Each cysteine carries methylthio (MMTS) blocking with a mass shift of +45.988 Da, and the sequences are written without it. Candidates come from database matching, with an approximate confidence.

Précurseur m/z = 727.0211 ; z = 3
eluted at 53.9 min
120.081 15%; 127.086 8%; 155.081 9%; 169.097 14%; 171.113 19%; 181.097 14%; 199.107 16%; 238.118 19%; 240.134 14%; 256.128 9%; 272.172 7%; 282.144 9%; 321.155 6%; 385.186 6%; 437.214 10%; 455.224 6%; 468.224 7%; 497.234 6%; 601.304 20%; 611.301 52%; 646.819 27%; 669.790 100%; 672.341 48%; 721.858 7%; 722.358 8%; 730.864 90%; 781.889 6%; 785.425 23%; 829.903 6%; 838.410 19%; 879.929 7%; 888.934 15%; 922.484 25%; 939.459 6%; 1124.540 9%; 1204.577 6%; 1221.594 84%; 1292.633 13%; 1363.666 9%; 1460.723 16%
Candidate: FGPTTGGTPAAPSDHLAGSNAPR 99%
PTMs: none
Formula: C93H143N29O32
Monoisotopic mass: 2178.0454 Da
Mass error: -1.8 ppm
Bond coverage: 13 of 22
Protein match: MI domain-containing protein (AXG93_960s1220, A0A176VG49)
Residues: 49-71
Protein's organism: Marchantia polymorpha
Explained peaks:
F immonium: 120.08
GP-CO internal: 127.09
GP internal: 155.08
PA internal: 169.10
PT-CO internal: 171.11
PT-H2O internal: 181.10
PT internal: 199.11
GPT-H2O internal: 238.12
PAA internal: 240.13
GPT internal: 256.13
y2: 272.17
b4-H2O: 385.19
DHLA internal: 437.21
y6: 601.30
y12++: 611.30
y13++: 646.82
y7: 672.34
y15-H2O++: 721.86
y15-NH3++: 722.36
y15++: 730.86
y8: 785.43
y18-NH3++: 829.90
y18++: 838.41
y19-H2O++: 879.93
y19++: 888.93
y9: 922.48
y20++: 939.46
y11: 1124.54
y12-NH3: 1204.58
y12: 1221.59
y13: 1292.63
y14: 1363.67
y15: 1460.72

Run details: Organism: Marchantia polymorpha. Digestion of the proteins employed trypsin. Note that the data were acquired on Orbitrap Exploris 480 with HCD fragmentation.